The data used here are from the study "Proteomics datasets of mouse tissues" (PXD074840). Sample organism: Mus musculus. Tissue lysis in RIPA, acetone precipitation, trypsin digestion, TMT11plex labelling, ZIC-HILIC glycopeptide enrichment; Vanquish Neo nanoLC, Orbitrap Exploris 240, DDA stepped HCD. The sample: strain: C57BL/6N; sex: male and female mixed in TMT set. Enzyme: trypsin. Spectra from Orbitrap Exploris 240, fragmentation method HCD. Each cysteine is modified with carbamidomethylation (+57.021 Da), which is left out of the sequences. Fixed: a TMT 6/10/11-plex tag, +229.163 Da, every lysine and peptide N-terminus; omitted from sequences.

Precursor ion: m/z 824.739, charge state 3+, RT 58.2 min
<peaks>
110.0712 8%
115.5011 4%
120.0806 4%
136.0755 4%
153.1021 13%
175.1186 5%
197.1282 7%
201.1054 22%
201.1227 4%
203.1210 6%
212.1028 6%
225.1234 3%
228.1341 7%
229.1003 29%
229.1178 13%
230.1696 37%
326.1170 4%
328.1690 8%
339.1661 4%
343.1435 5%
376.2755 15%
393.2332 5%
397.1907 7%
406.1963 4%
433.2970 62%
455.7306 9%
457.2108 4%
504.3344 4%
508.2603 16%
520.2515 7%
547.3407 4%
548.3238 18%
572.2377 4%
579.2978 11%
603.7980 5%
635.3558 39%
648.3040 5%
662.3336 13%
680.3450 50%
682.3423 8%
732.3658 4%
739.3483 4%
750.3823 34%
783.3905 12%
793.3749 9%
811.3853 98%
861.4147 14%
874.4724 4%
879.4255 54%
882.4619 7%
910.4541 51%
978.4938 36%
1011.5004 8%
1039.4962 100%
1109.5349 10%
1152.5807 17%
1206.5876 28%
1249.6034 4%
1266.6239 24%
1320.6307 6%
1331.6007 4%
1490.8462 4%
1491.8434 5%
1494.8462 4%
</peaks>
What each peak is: y1 +K at 376.2755, y2 +G at 433.2970, y3 +D at 548.3238, y4 +S at 635.3558, y5 +D at 750.3823, y6 +E at 879.4255, y7 +V at 978.4938, y8 +M at 1109.5349, y9 +P at 1206.5876, y9++ at 603.7980, y10 +N at 1320.6307, b1 +Y at 393.2332, b2 +D at 508.2603, b3 +A at 579.2978, b4 +T at 680.3450, b5 +M at 811.3853, b6 +V at 910.4541, b7 +E at 1039.4962, b8 +I at 1152.5807, b9 +N at 1266.6239, y5-H2O at 732.3658, y6-H2O at 861.4147, b4-H2O at 662.3336, b5-H2O at 793.3749, b9-NH3 at 1249.6034, a5 at 783.3905, a6 at 882.4619, a7 at 1011.5004, int PM-CO at 201.1054, int VE-CO at 201.1227, int NP at 212.1028, int IN at 228.1341, int PM at 229.1003, int VE at 229.1178, int PMV at 328.1690, int NPM at 343.1435, int PMVE at 457.2108, int PMVED at 572.2377, imm Y at 136.0755, tag ion at 230.1696
Candidates, best first: {"YDATMVEINPMVEDSDGK": "confident"}
Mods: only the fixed ones
Calculated monoisotopic mass: 2471.1966 Da
Share of listed intensity explained: 87%
Bonds covered: 17 of 17
Protein match: Succinate--CoA ligase [ADP-forming] subunit beta, mitochondrial (Sucla2, Q9Z2I9)
Location: 250-267
Residues whose order the peaks leave open: none